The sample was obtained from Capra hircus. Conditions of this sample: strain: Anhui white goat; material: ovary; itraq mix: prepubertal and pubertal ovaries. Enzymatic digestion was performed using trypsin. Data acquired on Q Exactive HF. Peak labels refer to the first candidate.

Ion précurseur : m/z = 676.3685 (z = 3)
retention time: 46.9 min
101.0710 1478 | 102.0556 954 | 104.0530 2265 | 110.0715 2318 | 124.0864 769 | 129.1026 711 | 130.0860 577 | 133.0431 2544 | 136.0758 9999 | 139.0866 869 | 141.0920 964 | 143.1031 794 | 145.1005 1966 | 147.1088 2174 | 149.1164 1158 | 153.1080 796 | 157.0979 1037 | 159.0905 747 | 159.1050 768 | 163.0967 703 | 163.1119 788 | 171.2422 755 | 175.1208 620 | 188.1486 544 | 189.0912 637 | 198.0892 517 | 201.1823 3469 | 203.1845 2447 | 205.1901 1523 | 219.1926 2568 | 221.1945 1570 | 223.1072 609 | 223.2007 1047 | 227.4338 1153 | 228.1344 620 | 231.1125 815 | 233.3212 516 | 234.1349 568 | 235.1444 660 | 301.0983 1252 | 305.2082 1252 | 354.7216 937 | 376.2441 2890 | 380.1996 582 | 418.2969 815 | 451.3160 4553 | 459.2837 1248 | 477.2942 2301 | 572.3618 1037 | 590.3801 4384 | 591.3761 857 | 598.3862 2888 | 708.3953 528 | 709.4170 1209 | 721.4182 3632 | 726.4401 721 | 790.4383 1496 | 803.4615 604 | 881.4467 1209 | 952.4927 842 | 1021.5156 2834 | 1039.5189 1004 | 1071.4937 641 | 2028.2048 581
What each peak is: 451.3160 = y1, 598.3862 = y2, 726.4401 = y3, 376.2441 = b1, 477.2942 = b2, 590.3801 = b3, 721.4182 = b4, 881.4467 = b5, 952.4927 = b6, 1039.5189 = b7, 709.4170 = y3-NH3, 459.2837 = b2-H2O, 572.3618 = b3-H2O, 1021.5156 = b7-H2O, 228.1344 = internal VQ, 101.0710 = immonium Q, 104.0530 = immonium M, 133.0431 = immonium C(cam), 136.0758 = immonium Y
Interpretation: [iTRAQ8plex]-ATIMC[Carbamidomethyl]ASYVQFK[iTRAQ8plex] (0.99)
Theoretical neutral mass: 2026.0841 Da | Mass error: -0.2 ppm | Backbone bonds with an ion: 10 of 11